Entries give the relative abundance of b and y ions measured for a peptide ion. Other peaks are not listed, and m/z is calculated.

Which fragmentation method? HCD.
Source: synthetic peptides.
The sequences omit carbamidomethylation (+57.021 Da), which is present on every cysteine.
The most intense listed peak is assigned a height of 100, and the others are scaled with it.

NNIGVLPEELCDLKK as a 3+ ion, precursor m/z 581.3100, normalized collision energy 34
MZ 147.1128 INT 17 <y1>
MZ 229.0931 INT 55 <b2>
MZ 275.2078 INT 8 <y2>
MZ 342.1772 INT 13 <b3>
MZ 388.2918 INT 9 <y3>
MZ 388.7204 INT 3 <y6++>
MZ 399.1987 INT 2 <b4>
MZ 453.2417 INT 2 <y7++>
MZ 498.2671 INT 2 <b5>
MZ 503.3188 INT 6 <y4>
MZ 517.7630 INT 2 <y8++>
MZ 566.2894 INT 100 <y9++>
MZ 622.8314 INT 24 <y10++>
MZ 663.3494 INT 14 <y5>
MZ 700.8763 INT 7 <y12++>
MZ 757.4183 INT 2 <y13++>
MZ 776.4335 INT 13 <y6>
MZ 798.4085 INT 3 <b14++>
MZ 905.4761 INT 17 <y7>
MZ 1034.5187 INT 13 <y8>
MZ 1131.5714 INT 61 <y9>
MZ 1244.6555 INT 4 <y10>
MZ 1400.7454 INT 1 <y12>

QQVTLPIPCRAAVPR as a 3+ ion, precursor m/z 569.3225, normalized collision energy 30
MZ 175.1190 INT 2 <y1>
MZ 257.1244 INT 4 <b2>
MZ 272.1717 INT 1 <y2>
MZ 356.1928 INT 1 <b3>
MZ 463.7531 INT 10 <y8++>
MZ 513.3143 INT 1 <y5>
MZ 520.2951 INT 2 <y9++>
MZ 568.8215 INT 100 <y10++>
MZ 625.3635 INT 15 <y11++>
MZ 667.3774 INT 1 <b6>
MZ 675.8874 INT 40 <y12++>
MZ 725.4216 INT 36 <y13++>
MZ 789.4509 INT 3 <y14++>
MZ 926.4989 INT 1 <y8>

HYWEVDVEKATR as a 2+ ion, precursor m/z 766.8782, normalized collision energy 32
MZ 175.1190 INT 8 <y1>
MZ 276.1666 INT 2 <y2>
MZ 301.1295 INT 90 <b2>
MZ 347.2037 INT 4 <y3>
MZ 475.2987 INT 10 <y4>
MZ 487.2088 INT 11 <b3>
MZ 604.3413 INT 6 <y5>
MZ 616.2514 INT 7 <b4>
MZ 616.8171 INT 4 <y10++>
MZ 698.3488 INT 9 <y11++>
MZ 703.4097 INT 22 <y6>
MZ 715.3198 INT 5 <b5>
MZ 818.4366 INT 19 <y7>
MZ 830.3468 INT 4 <b6>
MZ 917.5051 INT 24 <y8>
MZ 1046.5476 INT 32 <y9>
MZ 1232.6270 INT 100 <y10>
MZ 1395.6903 INT 26 <y11>

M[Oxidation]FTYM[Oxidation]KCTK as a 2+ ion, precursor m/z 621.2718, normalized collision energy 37
MZ 147.1128 INT 40 <y1>
MZ 248.1605 INT 35 <y2>
MZ 295.1111 INT 81 <b2>
MZ 342.1644 INT 5 <y5++>
MZ 396.1588 INT 31 <b3>
MZ 408.1911 INT 100 <y3>
MZ 423.6960 INT 11 <y6++>
MZ 474.2199 INT 18 <y7++>
MZ 536.2861 INT 61 <y4>
MZ 547.7541 INT 12 <y8++>
MZ 559.2221 INT 3 <b4>
MZ 683.3215 INT 37 <y5>
MZ 846.3848 INT 36 <y6>
MZ 947.4325 INT 47 <y7>
MZ 1094.5009 INT 8 <y8>

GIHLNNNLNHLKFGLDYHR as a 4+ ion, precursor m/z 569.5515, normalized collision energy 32
MZ 156.5926 INT 3 <y2++>
MZ 171.1128 INT 11 <b2>
MZ 175.1190 INT 62 <y1>
MZ 238.1242 INT 38 <y3++>
MZ 295.6377 INT 15 <y4++>
MZ 308.1717 INT 89 <b3>
MZ 312.1779 INT 37 <y2>
MZ 352.1797 INT 7 <y5++>
MZ 380.6905 INT 10 <y6++>
MZ 382.1959 INT 16 <b7++>
MZ 421.2558 INT 20 <b4>
MZ 429.2315 INT 24 <y10+++>
MZ 454.2247 INT 14 <y7++>
MZ 467.2458 INT 11 <y11+++>
MZ 475.2412 INT 97 <y3>
MZ 504.9405 INT 2 <y12+++>
MZ 518.2722 INT 27 <y8++>
MZ 535.2987 INT 11 <b5>
MZ 542.9548 INT 3 <y13+++>
MZ 564.2889 INT 16 <b10++>
MZ 574.8142 INT 25 <y9++>
MZ 580.9691 INT 6 <y14+++>
MZ 590.2681 INT 100 <y4>
MZ 600.9883 INT 3 <b16+++>
MZ 618.9835 INT 24 <y15+++>
MZ 620.8309 INT 9 <b11++>
MZ 643.3436 INT 72 <y10++>
MZ 649.3416 INT 26 <b6>
MZ 656.6782 INT 31 <y16+++>
MZ 684.8784 INT 6 <b12++>
MZ 700.3651 INT 62 <y11++>
MZ 702.3644 INT 52 <y17+++>
MZ 703.3522 INT 32 <y5>
MZ 756.9072 INT 21 <y12++>
MZ 758.4126 INT 7 <b13++>
MZ 760.3737 INT 68 <y6>
MZ 763.3846 INT 47 <b7>
MZ 786.9233 INT 3 <b14++>
MZ 813.9286 INT 9 <y13++>
MZ 870.9501 INT 14 <y14++>
MZ 876.4686 INT 14 <b8>
MZ 907.4421 INT 67 <y7>
MZ 927.9716 INT 14 <y15++>
MZ 984.5135 INT 3 <y16++>
MZ 990.5115 INT 13 <b9>
MZ 1035.5370 INT 34 <y8>
MZ 1148.6211 INT 13 <y9>

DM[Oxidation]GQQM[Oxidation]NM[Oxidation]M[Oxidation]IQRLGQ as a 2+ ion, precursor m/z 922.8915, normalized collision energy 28
MZ 147.0764 INT 26 <y1>
MZ 204.0979 INT 10 <y2>
MZ 263.0696 INT 21 <b2>
MZ 317.1819 INT 12 <y3>
MZ 320.0911 INT 11 <b3>
MZ 448.1497 INT 34 <b4>
MZ 473.2831 INT 95 <y4>
MZ 576.2083 INT 15 <b5>
MZ 601.3416 INT 100 <y5>
MZ 699.3203 INT 13 <y11++>
MZ 714.4257 INT 25 <y6>
MZ 764.8042 INT 37 <b12++>
MZ 791.8604 INT 27 <y13++>
MZ 821.3463 INT 17 <b13++>
MZ 837.2866 INT 9 <b7>
MZ 861.4611 INT 27 <y7>
MZ 865.3781 INT 22 <y14++>
MZ 1008.4965 INT 16 <y8>
MZ 1122.5394 INT 33 <y9>
MZ 1269.5748 INT 25 <y10>
MZ 1397.6334 INT 15 <y11>

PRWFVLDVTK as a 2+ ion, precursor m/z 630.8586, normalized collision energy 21
MZ 147.1128 INT 62 <y1>
MZ 248.1605 INT 33 <y2>
MZ 347.2289 INT 76 <y3>
MZ 507.2820 INT 26 <b8++>
MZ 557.8058 INT 34 <b9++>
MZ 799.4614 INT 22 <b6>
MZ 914.4883 INT 100 <b7>
MZ 1013.5567 INT 31 <b8>
MZ 1114.6044 INT 63 <b9>

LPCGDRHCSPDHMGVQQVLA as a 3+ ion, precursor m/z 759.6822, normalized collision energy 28
MZ 203.1390 INT 38 <y2>
MZ 211.1441 INT 8 <b2>
MZ 302.2074 INT 2 <y3>
MZ 371.1747 INT 3 <b3>
MZ 498.7105 INT 3 <b8++>
MZ 542.2266 INT 6 <b9++>
MZ 543.2231 INT 5 <b5>
MZ 648.2664 INT 7 <b11++>
MZ 699.3243 INT 4 <b6>
MZ 716.7959 INT 16 <b12++>
MZ 782.3161 INT 11 <b13++>
MZ 810.8268 INT 16 <b14++>
MZ 836.3832 INT 5 <b7>
MZ 860.3611 INT 36 <b15++>
MZ 924.3903 INT 73 <b16++>
MZ 988.4196 INT 100 <b17++>
MZ 996.4138 INT 3 <b8>
MZ 1037.9539 INT 32 <b18++>
MZ 1082.4777 INT 3 <y19++>
MZ 1083.4458 INT 4 <b9>
MZ 1295.5255 INT 7 <b11>
MZ 1432.5845 INT 2 <b12>